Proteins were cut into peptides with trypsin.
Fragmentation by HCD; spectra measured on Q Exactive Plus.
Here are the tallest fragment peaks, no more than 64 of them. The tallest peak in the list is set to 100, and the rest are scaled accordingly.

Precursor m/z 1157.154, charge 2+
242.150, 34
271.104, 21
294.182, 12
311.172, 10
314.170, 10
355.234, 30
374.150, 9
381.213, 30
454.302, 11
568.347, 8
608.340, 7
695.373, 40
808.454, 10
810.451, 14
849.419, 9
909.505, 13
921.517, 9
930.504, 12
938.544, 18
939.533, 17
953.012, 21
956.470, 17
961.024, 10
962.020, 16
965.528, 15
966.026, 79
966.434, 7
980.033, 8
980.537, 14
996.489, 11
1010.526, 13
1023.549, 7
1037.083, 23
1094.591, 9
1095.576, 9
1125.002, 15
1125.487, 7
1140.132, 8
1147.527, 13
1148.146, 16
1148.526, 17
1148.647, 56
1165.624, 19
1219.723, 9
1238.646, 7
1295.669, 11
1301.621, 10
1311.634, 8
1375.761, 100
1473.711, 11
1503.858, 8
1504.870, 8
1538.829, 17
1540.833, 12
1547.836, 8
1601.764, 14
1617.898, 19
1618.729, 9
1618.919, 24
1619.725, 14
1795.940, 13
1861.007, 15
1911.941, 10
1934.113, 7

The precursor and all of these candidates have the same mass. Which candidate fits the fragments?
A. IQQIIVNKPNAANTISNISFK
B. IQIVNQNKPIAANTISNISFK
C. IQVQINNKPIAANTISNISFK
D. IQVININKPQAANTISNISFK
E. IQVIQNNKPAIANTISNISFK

The answer is B.

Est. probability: 99%
Fragment ions: y13 = 1375.76 | precursor-NH3++ = 1148.65 | y6 = 695.37 | b2 = 242.15 | b3 = 355.23 | y3 = 381.21 | b15 = 1618.92 | y15 = 1617.90 | y11 = 1165.62 | b8 = 938.54 | precursor-H2O++ = 1148.15 | b7 = 810.45 | y18++ isotope = 980.54 | y8 = 909.51 | y17++ = 930.50 | y2 = 294.18 | b4 = 454.30 | y7 = 808.45 | b11 = 1219.72 | y10 = 1094.59 | b8-NH3 = 921.52 | y14 isotope = 1504.87 | y14 = 1503.86 | y18++ = 980.03 | b5 = 568.35 | y9 = 1023.55 | y5 = 608.34